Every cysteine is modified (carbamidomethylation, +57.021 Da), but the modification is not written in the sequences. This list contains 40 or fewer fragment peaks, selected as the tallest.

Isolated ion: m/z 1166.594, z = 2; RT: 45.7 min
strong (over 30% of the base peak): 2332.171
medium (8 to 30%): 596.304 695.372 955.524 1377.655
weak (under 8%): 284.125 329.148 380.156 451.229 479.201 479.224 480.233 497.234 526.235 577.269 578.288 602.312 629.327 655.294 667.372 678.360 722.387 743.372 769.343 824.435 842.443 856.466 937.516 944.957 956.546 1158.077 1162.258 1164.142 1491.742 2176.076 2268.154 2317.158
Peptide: VGGPADVVFLPADEQDLSDFLK
Confidence: high, 90%
Also possible: nothing close
Mods: none
Molecular formula: C106H162N24O35
Monoisotopic mass: 2331.1634 Da
Bonds covered: 6 of 21
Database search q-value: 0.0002
Protein's organism: Caulobacter vibrioides
Stretches of unproven order: V1-G2, G3-D6, P11-K22
Marked peaks: 2332.171 is precursor | 955.524 is b10 | 596.304 is b7 | 695.372 is b8 | 1377.655 is y12 | 578.288 is b7-H2O | 824.435 is b9-H2O | 497.234 is b6 | 842.443 is b9 | 1158.077 is precursor-NH3²⁺ | 2176.076 is y20 | 937.516 is b10-H2O | 479.224 is b6-H2O | 284.125 is PAD internal | 629.327 is PADVVF internal

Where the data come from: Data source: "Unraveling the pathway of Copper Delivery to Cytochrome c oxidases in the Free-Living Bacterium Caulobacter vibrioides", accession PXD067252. The sample material stems from Caulobacter vibrioides NA1000. Sample conditions: strain: NA1000; material: whole cells. enzyme=trypsin. Tandem mass spectra were obtained on timsTOF Pro.